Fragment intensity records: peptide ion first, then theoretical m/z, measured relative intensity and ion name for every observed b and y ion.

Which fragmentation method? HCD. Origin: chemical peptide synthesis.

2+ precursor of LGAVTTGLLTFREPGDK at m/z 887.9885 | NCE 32
147.113   13 <y1>
171.113   24 <b2>
242.150   100 <b3>
262.140   3 <y2>
319.161   3 <y3>
341.218   20 <b4>
416.214   77 <y4>
442.266   14 <b5>
543.314   7 <b6>
545.257   7 <y5>
600.335   11 <b7>
616.835   3 <y11++>
667.359   16 <y12++>
701.358   21 <y6>
713.419   13 <b8>
717.883   48 <y13++>
767.417   30 <y14++>
802.936   17 <y15++>
814.936   5 <b16++>
826.503   5 <b9>
831.446   24 <y16++>
848.426   28 <y7>
949.474   69 <y8>
1062.558   62 <y9>
1175.642   23 <y10>
1230.720   9 <b12>
1232.663   75 <y11>
1333.711   56 <y12>
1359.763   30 <b13>
1434.759   63 <y13>
1533.827   2 <y14>
1628.864   2 <b16>

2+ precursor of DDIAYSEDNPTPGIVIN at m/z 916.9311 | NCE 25
133.061   33 <y1>
246.145   79 <y2>
344.145   29 <b3>
345.213   19 <y3>
415.182   66 <b4>
578.246   32 <b5>
612.372   100 <y6>
665.278   10 <b6>
810.472   26 <y8>
909.347   15 <b8>
924.515   12 <y9>
1023.390   19 <b9>
1221.491   25 <b11>
1255.616   17 <y12>
1488.649   18 <b14>
1587.717   13 <b15>

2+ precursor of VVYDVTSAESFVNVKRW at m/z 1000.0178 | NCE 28
199.144   63 <b2>
361.198   27 <y2>
362.207   13 <b3>
477.234   100 <b4>
489.293   27 <y3>
576.303   28 <b5>
588.362   11 <y4>
618.330   2 <y10++>
661.846   8 <y11++>
677.350   15 <b6>
702.405   35 <y5>
712.370   21 <y12++>
761.904   31 <y13++>
764.383   3 <b7>
801.473   21 <y6>
819.418   24 <y14++>
819.922   11 <b15++>
835.420   7 <b8>
897.973   20 <b16++>
900.949   100 <y15++>
948.541   21 <y7>
950.484   17 <y16++>
964.462   8 <b9>
1035.573   54 <y8>
1051.494   3 <b10>
1164.616   53 <y9>
1198.563   2 <b11>
1235.653   45 <y10>
1297.631   2 <b12>
1322.685   69 <y11>
1423.733   98 <y12>
1510.742   3 <b14>
1522.801   15 <y13>
1637.828   16 <y14>
1638.837   8 <b15>
1800.891   13 <y15>